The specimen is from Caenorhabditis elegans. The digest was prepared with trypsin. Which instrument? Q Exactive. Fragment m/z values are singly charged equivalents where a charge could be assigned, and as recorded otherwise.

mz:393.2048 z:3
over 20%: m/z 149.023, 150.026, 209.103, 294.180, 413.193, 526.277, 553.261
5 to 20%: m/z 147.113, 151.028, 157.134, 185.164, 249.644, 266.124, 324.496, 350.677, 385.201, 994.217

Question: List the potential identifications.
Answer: AHGFIVGSDFK
Reliability: near certain

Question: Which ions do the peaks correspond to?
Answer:
147.113 y1
209.103 b2
266.124 b3
294.180 y2
385.201 b8++
413.193 b4
526.277 b5
553.261 y5